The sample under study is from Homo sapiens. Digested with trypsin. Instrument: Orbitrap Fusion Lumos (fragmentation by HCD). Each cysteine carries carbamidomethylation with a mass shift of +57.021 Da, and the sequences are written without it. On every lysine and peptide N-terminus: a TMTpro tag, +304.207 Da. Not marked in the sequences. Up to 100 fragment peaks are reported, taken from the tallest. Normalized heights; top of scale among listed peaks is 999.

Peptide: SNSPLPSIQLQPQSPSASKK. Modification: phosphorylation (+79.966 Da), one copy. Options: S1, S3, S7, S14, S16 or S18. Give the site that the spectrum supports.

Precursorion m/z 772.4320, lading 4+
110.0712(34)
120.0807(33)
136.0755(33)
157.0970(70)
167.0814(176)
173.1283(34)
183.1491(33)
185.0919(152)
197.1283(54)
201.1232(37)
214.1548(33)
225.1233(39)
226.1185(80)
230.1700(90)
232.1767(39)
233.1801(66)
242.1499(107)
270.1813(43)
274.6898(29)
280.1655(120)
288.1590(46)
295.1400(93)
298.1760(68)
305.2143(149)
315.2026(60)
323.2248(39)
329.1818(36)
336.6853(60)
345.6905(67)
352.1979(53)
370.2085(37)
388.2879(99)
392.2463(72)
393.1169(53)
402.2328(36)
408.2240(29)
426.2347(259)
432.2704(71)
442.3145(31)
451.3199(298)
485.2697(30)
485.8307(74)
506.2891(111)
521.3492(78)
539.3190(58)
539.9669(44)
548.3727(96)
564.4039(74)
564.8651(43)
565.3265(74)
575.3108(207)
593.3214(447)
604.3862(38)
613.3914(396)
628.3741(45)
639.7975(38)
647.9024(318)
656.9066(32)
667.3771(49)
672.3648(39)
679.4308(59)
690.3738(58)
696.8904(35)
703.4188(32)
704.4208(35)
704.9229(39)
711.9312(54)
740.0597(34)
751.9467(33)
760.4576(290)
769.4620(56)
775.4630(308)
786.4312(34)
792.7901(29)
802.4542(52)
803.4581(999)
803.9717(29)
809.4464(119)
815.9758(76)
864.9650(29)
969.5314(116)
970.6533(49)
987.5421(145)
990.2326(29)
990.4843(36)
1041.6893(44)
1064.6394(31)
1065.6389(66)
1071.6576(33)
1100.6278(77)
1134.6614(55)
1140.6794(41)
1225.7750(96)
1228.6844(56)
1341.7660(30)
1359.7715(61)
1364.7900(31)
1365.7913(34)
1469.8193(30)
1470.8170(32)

The peptide is SNSPLPSIQLQPQS(ph)PSASKK; the site is S14. The evidence from y5^2+ at 564.8651, y6^2+ at 613.3914 and y6 at 1225.7750 fits S14 and not S16. What is seen for y4^2+ at 521.3492, y6^2+ at 613.3914 and y6 at 1225.7750 fits S14 and does not fit S18. The fragment evidence, y9^2+ at 809.4464, b7 at 987.5421 and b8 at 1100.6278, agrees with S14 but not with S7.

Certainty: 0.99
Interpreted peaks: 451.3199 is y1, 442.3145 is y2^2+, 970.6533 is y3, 485.8307 is y3^2+, 1041.6893 is y4, 521.3492 is y4^2+, 564.8651 is y5^2+, 1225.7750 is y6, 613.3914 is y6^2+, 696.8904 is y7^2+, 809.4464 is y9^2+, 539.9669 is y9^3+, 392.2463 is b1, 506.2891 is b2, 593.3214 is b3, 690.3738 is b4, 803.4581 is b5, 987.5421 is b7, 1100.6278 is b8, 1228.6844 is b9, 1341.7660 is b10, 1469.8193 is b11, 604.3862 is y6-H2O^2+, 647.9024 is y7-H3PO4^2+, 711.9312 is y8-H3PO4^2+, 760.4576 is y9-H3PO4^2+, 864.9650 is y10-NH3^2+, 575.3108 is b3-H2O, 672.3648 is b4-H2O, 786.4312 is b5-NH3, 969.5314 is b7-H2O, 565.3265 is a3, 775.4630 is a5, 157.0970 is int(SP-CO), 167.0814 is int(SP-H2O), 173.1283 is int(SI-CO), 185.0919 is int(SP), 201.1232 is int(SI), 214.1548 is int(IQ-CO), 226.1185 is int(QP), 242.1499 is int(IQ), 280.1655 is int(SPL-H2O), 298.1760 is int(SPL), 329.1818 is int(SIQ), 370.2085 is int(QLQ), 393.1169 is int(PQS(ph)), 426.2347 is int(PSIQ), 539.3190 is int(PSIQL), 667.3771 is int(PSIQLQ), 305.2143 is whole tag, 1470.8170 is b11 isotope